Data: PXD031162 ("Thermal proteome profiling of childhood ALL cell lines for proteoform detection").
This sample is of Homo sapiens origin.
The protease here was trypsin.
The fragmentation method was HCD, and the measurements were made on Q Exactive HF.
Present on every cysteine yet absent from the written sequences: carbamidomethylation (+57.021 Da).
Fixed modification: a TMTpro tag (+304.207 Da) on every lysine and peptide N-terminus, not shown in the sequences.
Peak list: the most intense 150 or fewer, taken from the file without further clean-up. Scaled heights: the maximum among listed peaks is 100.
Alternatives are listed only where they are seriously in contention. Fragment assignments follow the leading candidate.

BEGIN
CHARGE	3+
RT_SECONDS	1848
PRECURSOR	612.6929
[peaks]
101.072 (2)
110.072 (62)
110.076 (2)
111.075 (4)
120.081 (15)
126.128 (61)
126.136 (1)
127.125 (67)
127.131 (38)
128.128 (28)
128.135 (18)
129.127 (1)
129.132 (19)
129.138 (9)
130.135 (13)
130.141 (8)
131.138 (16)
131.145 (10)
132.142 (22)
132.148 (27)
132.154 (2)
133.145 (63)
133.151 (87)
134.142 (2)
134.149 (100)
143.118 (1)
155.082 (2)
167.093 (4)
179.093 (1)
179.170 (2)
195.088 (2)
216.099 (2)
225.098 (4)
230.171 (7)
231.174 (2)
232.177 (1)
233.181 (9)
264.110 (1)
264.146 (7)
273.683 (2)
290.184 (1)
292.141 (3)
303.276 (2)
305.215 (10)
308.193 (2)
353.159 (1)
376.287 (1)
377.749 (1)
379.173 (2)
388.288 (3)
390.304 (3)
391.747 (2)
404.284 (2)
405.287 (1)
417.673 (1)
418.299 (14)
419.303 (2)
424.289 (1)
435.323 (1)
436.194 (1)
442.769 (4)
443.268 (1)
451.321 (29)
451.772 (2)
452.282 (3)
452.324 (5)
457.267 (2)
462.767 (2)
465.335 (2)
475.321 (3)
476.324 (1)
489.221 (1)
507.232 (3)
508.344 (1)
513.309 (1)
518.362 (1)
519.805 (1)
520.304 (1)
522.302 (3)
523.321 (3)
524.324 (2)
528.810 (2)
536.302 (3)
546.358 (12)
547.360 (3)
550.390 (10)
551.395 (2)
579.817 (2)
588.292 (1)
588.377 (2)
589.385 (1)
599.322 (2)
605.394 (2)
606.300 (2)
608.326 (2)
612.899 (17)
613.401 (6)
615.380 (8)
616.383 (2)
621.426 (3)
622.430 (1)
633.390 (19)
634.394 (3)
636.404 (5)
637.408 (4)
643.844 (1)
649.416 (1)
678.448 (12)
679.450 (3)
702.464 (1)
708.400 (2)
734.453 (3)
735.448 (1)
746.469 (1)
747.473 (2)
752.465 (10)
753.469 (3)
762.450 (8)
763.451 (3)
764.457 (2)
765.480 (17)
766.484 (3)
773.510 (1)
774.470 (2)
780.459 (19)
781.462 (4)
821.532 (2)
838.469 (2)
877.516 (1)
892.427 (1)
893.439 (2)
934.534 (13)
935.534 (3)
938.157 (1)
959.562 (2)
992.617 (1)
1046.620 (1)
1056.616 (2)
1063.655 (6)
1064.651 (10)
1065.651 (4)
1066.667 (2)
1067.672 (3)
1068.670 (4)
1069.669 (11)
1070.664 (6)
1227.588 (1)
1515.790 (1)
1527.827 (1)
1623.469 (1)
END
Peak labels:
451.32 y1
550.39 y2
621.43 y3
678.45 y4
765.48 y5
451.77 y6^2
959.56 y7
1056.62 y8
528.81 y8^2
418.30 b1
546.36 b2
633.39 b3
780.46 b4
877.52 b5
934.53 b6
536.30 b7^2
579.82 b8^2
608.33 b9^2
643.84 b10^2
747.47 y5-H2O
442.77 y6-H2O^2
519.81 y8-H2O^2
615.38 b3-H2O
762.45 b4-H2O
599.32 b9-H2O^2
390.30 a1
518.36 a2
605.39 a3
752.47 a4
155.08 internal PG
167.09 internal GH-CO
195.09 internal GH
216.10 internal QS
225.10 internal HS
292.14 internal PGH
353.16 internal HSGA
379.17 internal PGHS
436.19 internal PGHSG
507.23 internal PGHSGA
101.07 Q immonium
110.07 H immonium
120.08 F immonium
305.22 whole tag
126.13 tag reporter
126.14 tag reporter
127.13 tag reporter
127.13 tag reporter
128.13 tag reporter
128.14 tag reporter
129.13 tag reporter
129.13 tag reporter
129.14 tag reporter
130.14 tag reporter
130.14 tag reporter
131.14 tag reporter
131.15 tag reporter
132.14 tag reporter
132.15 tag reporter
132.15 tag reporter
133.15 tag reporter
133.15 tag reporter
134.14 tag reporter
134.15 tag reporter
111.08 H immonium M+1
419.30 b1 M+1
443.27 y6-H2O^2 M+1
452.32 y1 M+1
520.30 y8-H2O^2 M+1
547.36 b2 M+1
551.40 y2 M+1
616.38 b3-H2O M+1
622.43 y3 M+1
634.39 b3 M+1
679.45 y4 M+1
753.47 a4 M+1
763.45 b4-H2O M+1
764.46 b4-H2O M+2
766.48 y5 M+1
781.46 b4 M+1
935.53 b6 M+1
Top candidate: LQSFPGHSGAVK (near certain, 99%)
Formula: C71[13C]14H136N18[15N]4O22 | Error: +1.0 ppm | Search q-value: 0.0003 | Organism: Homo sapiens | Observed mass: 1835.057 Da | Stretches of unproven order: none